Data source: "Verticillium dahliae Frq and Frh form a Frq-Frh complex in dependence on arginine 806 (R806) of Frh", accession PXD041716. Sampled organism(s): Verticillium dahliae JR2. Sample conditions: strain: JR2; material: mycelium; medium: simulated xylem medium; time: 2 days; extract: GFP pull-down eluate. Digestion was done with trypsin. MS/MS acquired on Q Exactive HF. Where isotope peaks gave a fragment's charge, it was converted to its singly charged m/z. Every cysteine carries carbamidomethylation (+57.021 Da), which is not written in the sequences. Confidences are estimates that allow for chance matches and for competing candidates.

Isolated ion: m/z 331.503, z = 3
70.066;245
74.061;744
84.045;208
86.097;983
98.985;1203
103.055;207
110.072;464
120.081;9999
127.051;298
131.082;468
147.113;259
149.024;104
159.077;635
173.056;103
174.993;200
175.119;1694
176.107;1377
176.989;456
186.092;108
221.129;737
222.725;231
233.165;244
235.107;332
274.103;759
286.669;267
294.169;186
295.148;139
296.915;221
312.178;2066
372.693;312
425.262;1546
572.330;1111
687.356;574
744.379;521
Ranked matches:
1. FTGDFIHR - secure, 99%
Modified residues: none; Molecular formula: C46H65N13O12; Precursor neutral mass: 991.487 Da
Peak assignments:
- 120.081: immonium F
- 312.178: y(2)
- 175.119: y(1)
- 425.262: y(3)
- 572.330: y(4)
- 86.097: immonium L/I
- 274.103: TGD internal
- 74.061: immonium T
- 221.129: a(2)
- 159.077: TG internal
- 687.356: y(5)
- 744.379: y(6)
- 131.082: TG-CO internal
- 110.072: immonium H
- 372.693: y(6) 2+
- 286.669: y(4) 2+
- 294.169: y(2)-H2O
- 295.148: y(2)-NH3
- 173.056: GD internal